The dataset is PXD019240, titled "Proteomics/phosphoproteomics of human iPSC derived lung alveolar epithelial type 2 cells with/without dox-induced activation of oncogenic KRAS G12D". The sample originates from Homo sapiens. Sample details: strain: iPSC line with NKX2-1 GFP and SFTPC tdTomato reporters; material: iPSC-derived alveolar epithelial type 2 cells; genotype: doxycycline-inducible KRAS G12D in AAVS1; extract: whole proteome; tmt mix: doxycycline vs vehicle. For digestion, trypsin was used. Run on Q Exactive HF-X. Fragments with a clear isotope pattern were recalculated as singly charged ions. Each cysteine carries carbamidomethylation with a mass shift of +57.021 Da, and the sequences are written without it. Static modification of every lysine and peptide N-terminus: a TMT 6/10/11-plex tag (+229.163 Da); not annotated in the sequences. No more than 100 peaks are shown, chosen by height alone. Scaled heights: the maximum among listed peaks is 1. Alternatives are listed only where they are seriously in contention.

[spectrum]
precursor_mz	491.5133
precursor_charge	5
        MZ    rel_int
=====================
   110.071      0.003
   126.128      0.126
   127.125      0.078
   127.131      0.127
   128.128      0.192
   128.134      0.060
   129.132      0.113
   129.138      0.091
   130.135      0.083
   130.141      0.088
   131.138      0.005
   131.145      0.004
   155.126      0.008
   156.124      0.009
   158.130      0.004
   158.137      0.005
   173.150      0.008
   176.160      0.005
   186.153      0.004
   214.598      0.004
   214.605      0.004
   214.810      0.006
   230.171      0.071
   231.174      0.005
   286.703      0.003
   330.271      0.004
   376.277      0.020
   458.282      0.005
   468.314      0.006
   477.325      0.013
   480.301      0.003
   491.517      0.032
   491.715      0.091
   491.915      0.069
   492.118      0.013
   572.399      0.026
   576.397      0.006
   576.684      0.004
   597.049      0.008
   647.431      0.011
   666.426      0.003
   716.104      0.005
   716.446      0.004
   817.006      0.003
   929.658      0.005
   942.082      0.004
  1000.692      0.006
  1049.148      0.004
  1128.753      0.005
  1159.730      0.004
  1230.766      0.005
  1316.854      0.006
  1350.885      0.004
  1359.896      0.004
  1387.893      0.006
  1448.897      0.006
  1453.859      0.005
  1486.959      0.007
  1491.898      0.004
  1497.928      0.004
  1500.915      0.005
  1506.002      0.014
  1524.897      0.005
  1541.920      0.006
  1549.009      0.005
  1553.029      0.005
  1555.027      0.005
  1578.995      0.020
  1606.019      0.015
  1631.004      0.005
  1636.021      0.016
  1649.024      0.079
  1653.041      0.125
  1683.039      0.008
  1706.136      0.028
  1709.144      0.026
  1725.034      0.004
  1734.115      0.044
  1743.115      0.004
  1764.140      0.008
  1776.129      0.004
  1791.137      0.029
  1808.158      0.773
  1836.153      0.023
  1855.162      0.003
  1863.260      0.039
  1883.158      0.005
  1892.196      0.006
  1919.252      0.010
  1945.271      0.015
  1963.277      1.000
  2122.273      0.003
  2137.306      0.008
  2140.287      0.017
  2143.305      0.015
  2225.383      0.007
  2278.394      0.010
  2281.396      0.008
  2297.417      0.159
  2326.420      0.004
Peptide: VRPEEKQQAKPVK
Assignment confidence: possible
Alternatives: none close
Assigned peaks: 128.128: tag reporter; 127.131: tag reporter; 126.128: tag reporter; 129.132: tag reporter; 129.138: tag reporter; 491.715: parent⁵⁺ M+1; 130.141: tag reporter; 130.135: tag reporter; 127.125: tag reporter; 230.171: intact tag; 491.915: parent⁵⁺ M+2; 128.134: tag reporter; 491.517: parent⁵⁺; 572.399: y3; 376.277: y1; 492.118: parent⁵⁺ M+3; 1000.692: y5; 468.314: b2-NH3; 1128.753: y6; 1453.859: b8; 231.174: intact tag M+1; 1524.897: b9; 131.138: tag reporter; 929.658: y4; 131.145: tag reporter; 1743.115: y9; 286.703: y3²⁺; 1855.162: y10-NH3